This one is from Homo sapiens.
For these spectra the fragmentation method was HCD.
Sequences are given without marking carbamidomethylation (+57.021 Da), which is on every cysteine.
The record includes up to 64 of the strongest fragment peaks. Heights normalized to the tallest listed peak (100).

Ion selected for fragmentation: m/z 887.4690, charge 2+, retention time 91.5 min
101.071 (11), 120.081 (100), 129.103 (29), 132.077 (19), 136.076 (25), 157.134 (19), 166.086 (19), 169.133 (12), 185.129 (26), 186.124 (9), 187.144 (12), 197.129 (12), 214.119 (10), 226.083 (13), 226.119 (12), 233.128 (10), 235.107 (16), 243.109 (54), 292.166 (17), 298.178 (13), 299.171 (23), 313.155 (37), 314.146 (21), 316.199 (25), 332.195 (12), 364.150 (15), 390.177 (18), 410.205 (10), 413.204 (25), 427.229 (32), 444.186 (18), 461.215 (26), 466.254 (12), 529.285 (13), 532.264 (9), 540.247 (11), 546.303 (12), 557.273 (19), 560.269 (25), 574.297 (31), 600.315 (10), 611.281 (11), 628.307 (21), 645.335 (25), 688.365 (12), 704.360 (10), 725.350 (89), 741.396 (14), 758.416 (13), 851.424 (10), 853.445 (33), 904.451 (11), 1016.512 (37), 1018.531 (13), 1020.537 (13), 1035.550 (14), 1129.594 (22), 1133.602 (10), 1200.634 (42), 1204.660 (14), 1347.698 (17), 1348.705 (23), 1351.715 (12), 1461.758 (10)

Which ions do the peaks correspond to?
y1 +F (166.086), y2 +F (313.155), y6 (725.350), y7 +K (853.445), y8 +Y (1016.512), y9 +I (1129.594), y10 +A (1200.634), y11 +F (1347.698), b2 +LA (185.129), b3 +N (299.171), b4 +Q (427.229), b5 +F (574.297), b6 +A (645.335), b7 +I (758.416), b4-NH3 (410.205), b5-NH3 (557.273), b7-NH3 (741.396), b8-NH3 (904.451), a2 (157.134), a5 (546.303), internal PV-CO (169.133), internal PV (197.129), internal NQ (243.109), internal YK (292.166), internal PVT (298.178), internal ANQ (314.146), internal FAI (332.195), internal TDF (364.150), internal NQF (390.177), internal PVTD (413.204), internal ANQF (461.215), internal PVTDF (560.269), Q immonium (101.071), F immonium (120.081), Y immonium (136.076), y11 iso1 (1348.705)

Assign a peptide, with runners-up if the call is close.
LANQFAIYKPVTDFF
Confidence in the match: 99%
Also possible: none